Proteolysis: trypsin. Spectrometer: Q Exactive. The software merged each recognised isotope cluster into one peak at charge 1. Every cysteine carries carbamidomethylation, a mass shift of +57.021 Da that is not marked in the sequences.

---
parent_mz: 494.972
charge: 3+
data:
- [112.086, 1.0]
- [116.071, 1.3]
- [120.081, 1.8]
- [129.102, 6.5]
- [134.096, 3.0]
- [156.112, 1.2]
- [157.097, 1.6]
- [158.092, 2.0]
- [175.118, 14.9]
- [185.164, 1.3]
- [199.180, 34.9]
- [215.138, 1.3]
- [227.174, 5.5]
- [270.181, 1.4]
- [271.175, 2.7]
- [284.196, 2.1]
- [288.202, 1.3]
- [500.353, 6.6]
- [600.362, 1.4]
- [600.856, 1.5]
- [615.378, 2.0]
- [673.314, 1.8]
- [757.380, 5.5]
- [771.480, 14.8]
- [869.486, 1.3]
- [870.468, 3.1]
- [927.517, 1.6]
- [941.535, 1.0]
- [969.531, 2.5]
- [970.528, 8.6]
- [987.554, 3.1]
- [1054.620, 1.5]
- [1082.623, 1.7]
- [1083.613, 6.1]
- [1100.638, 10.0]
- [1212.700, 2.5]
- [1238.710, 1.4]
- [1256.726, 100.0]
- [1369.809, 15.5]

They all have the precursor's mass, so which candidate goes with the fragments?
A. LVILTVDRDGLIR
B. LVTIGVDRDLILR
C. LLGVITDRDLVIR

LLGVITDRDLVIR, option C. b and y ions matched in the spectrum: 4 for A, 5 for B and 12 for C.

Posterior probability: 0.99
Labelled peaks: immonium R-NH3 (112.09) | int GV-CO (129.10) | int GV (157.10) | y1-NH3 (158.09) | y1 (175.12) | a2 (199.18) | int IT (215.14) | b2 (227.17) | int LGV (270.18) | y2-NH3 (271.18) | b3 (284.20) | y2 (288.20) | y4 (500.35) | y10²⁺ (600.36) | y5 (615.38) | y6 (771.48) | y7-NH3 (869.49) | y8-NH3 (970.53) | y8 (987.55) | y9-H2O (1082.62) | y9-NH3 (1083.61) | y9 (1100.64) | y11-H2O (1238.71) | y11 (1256.73) | y12 (1369.81)